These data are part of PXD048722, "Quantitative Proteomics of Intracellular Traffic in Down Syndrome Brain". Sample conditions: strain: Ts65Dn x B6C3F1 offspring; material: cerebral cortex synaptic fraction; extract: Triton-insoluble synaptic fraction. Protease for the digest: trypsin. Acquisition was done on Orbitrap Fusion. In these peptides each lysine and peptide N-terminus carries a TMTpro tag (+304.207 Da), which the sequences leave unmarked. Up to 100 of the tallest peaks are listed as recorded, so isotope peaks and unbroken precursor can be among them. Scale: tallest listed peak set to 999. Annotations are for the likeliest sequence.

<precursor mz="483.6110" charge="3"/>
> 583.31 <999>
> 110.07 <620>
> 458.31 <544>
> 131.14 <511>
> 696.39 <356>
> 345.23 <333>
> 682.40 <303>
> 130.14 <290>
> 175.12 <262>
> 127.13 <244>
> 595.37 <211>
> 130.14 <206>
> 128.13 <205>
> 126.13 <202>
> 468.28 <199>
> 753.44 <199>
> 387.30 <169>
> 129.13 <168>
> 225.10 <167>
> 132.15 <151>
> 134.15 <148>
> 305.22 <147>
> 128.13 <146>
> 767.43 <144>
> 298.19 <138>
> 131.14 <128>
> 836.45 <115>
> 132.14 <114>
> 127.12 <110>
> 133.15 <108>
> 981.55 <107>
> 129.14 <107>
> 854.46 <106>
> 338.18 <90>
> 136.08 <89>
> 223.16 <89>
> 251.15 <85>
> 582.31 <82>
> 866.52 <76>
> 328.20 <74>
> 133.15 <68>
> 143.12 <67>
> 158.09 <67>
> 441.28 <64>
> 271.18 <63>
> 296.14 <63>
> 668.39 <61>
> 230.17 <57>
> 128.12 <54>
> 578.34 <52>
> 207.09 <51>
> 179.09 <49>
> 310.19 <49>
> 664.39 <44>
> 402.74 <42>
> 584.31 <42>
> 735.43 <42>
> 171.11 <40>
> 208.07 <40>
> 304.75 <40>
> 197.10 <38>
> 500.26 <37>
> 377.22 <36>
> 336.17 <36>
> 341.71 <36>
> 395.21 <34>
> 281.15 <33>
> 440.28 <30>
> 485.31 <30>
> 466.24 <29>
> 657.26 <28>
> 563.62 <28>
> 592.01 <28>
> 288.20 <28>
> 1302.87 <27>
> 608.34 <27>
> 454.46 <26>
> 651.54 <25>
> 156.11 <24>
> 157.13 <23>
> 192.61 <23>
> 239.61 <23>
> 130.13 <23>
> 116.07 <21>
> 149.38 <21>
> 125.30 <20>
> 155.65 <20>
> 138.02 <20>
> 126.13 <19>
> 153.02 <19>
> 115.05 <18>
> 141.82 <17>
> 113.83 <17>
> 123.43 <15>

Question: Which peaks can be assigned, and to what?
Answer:
y1 175.12
y2 288.20
y3 345.23
y4 458.31
y5 595.37
y5 2+ 298.19
y6 682.40
y6 2+ 341.71
y7 753.44
y7 2+ 377.22
y8 866.52
y9 981.55
b1 468.28
b2 583.31
b3 696.39
b4 767.43
b5 854.46
y1-NH3 158.09
y2-NH3 271.18
y3-NH3 328.20
y4-NH3 441.28
y5-NH3 578.34
y6-H2O 664.39
y7-H2O 735.43
b5-H2O 836.45
a1 440.28
a3 668.39
int LG-CO 143.12
int LG 171.11
int SH-CO 197.10
int SH-H2O 207.09
int HL-CO 223.16
int SH 225.10
int HL 251.15
int ASH 296.14
int SHL 338.18
int SHLG 395.21
imm H 110.07
imm Y 136.08
cleaved tag 305.22
tag reporter 126.13
tag reporter 126.13
tag reporter 127.12
tag reporter 127.13
tag reporter 128.13
tag reporter 128.13
tag reporter 129.13
tag reporter 129.14
tag reporter 130.13
tag reporter 130.14
tag reporter 130.14
tag reporter 131.14
tag reporter 131.14
tag reporter 132.14
tag reporter 132.15
tag reporter 133.15
tag reporter 133.15
tag reporter 134.15
b2 isotope 584.31

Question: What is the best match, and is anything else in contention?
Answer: YDLASHLGIR (secure, 99%)

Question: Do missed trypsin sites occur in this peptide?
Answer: No missed cleavages.

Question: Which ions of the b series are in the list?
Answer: b1, b2, b3, b4 and b5.